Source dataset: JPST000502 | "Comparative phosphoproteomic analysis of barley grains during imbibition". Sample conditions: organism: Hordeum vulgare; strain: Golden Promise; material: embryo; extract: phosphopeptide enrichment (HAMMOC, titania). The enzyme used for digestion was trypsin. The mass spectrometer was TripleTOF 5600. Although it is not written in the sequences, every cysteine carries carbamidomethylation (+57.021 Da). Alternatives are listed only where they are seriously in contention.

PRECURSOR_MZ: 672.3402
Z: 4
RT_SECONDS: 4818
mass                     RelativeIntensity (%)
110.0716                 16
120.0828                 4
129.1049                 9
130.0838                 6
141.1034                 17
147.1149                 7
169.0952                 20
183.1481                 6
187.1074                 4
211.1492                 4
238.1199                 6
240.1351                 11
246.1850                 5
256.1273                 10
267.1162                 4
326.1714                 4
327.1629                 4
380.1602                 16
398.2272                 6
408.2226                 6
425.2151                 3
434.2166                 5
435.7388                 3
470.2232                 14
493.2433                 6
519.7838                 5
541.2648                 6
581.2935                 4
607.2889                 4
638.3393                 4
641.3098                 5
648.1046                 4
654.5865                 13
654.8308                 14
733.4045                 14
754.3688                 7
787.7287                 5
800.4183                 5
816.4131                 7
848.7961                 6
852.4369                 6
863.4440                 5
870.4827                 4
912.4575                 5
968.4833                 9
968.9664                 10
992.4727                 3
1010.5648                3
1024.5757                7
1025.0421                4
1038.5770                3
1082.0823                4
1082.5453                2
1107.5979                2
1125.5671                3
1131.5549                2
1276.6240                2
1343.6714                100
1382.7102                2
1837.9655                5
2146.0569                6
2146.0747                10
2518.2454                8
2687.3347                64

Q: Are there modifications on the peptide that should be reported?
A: Yes, as follows: phosphorylation on S15.

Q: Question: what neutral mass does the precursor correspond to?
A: 2685.332 Da, where the mass equals 4 times (m/z − 1.00728).

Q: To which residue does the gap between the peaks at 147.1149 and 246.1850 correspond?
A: The spacing of 99.0701 matches valine (V), whose residue mass is 99.0684.

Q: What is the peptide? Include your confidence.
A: APASVDPILENAFRS[Phospho]PAHGESTLVK, very likely, 90%

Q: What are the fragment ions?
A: Imm-H = 110.0716, Imm-F = 120.0828, y1-NH3 = 130.0838, a2 = 141.1034, y1 = 147.1149, b2 = 169.0952, internal SV = 187.1074, b3 = 240.1351, y2 = 246.1850, internal DPI = 326.1714, b4 = 327.1629, b5-H2O = 408.2226, y8^2 = 435.7388, internal PASVD = 470.2232, y10^2 = 519.7838, b6 = 541.2648, y7 = 733.4045, y20^3 = 754.3688, y22^3 = 816.4131, y8 = 870.4827, y17^2 = 968.4833, b18-NH3^2 = 968.9664, y10 = 1038.5770, y20-H3PO4^2 = 1082.0823, y11-H3PO4 = 1107.5979, y12-H2O = 1343.6714, y17-H3PO4 = 1837.9655, y19 = 2146.0747, y23 = 2518.2454